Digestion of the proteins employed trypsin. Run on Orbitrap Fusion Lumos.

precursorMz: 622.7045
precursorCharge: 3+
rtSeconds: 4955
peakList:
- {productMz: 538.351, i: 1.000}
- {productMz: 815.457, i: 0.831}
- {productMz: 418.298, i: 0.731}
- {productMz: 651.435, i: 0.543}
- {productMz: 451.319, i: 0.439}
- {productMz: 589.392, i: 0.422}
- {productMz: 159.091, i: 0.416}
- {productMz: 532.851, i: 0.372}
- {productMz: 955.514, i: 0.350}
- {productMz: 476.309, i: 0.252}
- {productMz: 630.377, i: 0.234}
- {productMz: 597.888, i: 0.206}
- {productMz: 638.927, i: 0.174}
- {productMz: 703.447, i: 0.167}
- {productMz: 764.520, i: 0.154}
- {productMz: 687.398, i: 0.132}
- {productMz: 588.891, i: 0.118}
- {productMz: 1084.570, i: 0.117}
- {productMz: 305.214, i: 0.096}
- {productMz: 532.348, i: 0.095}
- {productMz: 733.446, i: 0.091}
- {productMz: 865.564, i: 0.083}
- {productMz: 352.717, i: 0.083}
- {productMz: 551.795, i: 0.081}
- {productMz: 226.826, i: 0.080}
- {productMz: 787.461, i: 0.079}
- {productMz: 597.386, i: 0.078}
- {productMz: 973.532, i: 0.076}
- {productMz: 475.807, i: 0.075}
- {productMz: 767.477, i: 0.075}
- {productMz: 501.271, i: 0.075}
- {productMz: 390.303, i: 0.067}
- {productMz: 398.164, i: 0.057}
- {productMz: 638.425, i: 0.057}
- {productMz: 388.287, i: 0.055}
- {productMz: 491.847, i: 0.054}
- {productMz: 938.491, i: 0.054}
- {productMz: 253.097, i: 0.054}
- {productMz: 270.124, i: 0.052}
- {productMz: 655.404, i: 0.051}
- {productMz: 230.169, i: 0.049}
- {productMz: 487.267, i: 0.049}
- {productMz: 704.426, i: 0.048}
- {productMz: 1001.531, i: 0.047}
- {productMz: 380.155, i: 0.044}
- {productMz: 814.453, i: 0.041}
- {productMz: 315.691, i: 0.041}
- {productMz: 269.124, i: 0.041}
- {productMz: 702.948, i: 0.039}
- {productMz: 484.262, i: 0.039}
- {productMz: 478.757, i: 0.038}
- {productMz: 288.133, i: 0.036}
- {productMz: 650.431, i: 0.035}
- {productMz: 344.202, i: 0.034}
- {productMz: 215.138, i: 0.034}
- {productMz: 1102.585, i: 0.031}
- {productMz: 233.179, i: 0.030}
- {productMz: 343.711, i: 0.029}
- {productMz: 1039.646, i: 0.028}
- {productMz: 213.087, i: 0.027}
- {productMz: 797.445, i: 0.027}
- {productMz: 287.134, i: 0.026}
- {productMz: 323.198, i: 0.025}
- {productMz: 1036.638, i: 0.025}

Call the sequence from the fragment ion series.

A precursor at m/z 622.7045 with charge 3+ means a neutral mass of 1865.092 Da.

Reading the y ions from the C-terminus, with water plus a proton (19.018) as the start:
y1 451.319: +432.301 = K(+304.21)
y2 538.351: +87.032 = S
y3 651.435: +113.084 = L/I
y4 764.520: +113.085 = L/I
y5 865.564: +101.044 = T
MH+ minus the last y ion: 1000.53 = an unread stretch

b series (read from the N-terminus; start 1.007, a proton):
b1 418.298: +417.291 = L/I with the terminal +304.21
b3 630.377: +212.079 = possibly D + P (order not shown)
b4 687.398: +57.021 = G
b5 815.457: +128.059 = Q
b6 1001.531: +186.074 = W
b7 1102.585: +101.054 = T

So far the sequence reads [+304.2071]-L(212.079 Da)GQWTLLSK[+304.2071], with masses in place of the unread parts. L = Leu or Ile.

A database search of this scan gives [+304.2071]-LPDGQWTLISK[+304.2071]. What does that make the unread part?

212.079 = PD (calculated 212.080)
Its calculated mass is 1865.091 Da, and the precursor gives 1865.092.

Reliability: 99%
Assigned peaks: 451.319: y1; 538.351: y2; 651.435: y3; 764.520: y4; 865.564: y5; 418.298: b1; 630.377: b3; 687.398: b4; 815.457: b5; 1001.531: b6; 1102.585: b7; 797.445: b5-H2O; 1084.570: b7-H2O; 390.303: a1; 787.461: a5; 213.087: PD internal; 215.138: TL internal; 270.124: WT-H2O internal; 288.133: WT internal; 398.164: PDGQ internal; 159.091: imm W; 305.214: cleaved tag